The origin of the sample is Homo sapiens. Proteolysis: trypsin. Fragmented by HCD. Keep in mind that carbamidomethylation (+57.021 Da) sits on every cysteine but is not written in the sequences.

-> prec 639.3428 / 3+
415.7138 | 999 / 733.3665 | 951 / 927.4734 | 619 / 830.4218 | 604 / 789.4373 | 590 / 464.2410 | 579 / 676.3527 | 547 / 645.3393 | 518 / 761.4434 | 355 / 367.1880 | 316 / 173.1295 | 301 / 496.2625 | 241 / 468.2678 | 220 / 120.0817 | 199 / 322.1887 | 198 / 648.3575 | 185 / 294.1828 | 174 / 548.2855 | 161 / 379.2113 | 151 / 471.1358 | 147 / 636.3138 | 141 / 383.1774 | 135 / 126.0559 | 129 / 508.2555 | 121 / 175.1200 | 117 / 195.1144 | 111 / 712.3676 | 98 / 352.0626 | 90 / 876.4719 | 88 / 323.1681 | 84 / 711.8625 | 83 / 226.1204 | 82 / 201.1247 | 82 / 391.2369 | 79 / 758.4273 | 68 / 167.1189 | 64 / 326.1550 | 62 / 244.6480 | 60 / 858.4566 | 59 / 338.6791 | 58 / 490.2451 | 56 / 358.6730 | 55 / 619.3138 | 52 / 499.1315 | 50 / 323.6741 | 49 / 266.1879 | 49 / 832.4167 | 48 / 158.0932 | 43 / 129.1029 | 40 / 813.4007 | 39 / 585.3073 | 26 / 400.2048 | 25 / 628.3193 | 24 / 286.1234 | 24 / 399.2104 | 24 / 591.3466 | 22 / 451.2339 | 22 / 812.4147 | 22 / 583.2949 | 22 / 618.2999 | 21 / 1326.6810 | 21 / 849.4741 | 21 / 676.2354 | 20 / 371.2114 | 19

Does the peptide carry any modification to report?
No modification to report.

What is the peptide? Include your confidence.
#1 SLPPVPPMGLPPPQEFGR - 0.98

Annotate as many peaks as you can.
  415.7138 y7++
  733.3665 y6
  927.4734 y8
  830.4218 y7
  464.2410 y8++
  367.1880 y6++
  173.1295 a2
  496.2625 PPMGL internal
  120.0817 imm(F)
  294.1828 PPV internal
  379.2113 y3
  636.3138 y5
  383.1774 PPMG internal
  508.2555 y4
  175.1200 y1
  195.1144 PP internal
  712.3676 y13++ isotope
  876.4719 b9
  711.8625 y13++
  226.1204 PQ internal
  201.1247 b2
  391.2369 PPVP internal
  167.1189 PP-CO internal
  326.1550 PPM internal
  858.4566 y16++
  490.2451 y4-H2O
  358.6730 y6-NH3++
  158.0932 y1-NH3
  813.4007 y7-NH3
  286.1234 PMG internal
  399.2104 PMGL internal
  812.4147 y7-H2O
  618.2999 y5-H2O

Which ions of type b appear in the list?
b2 and b9.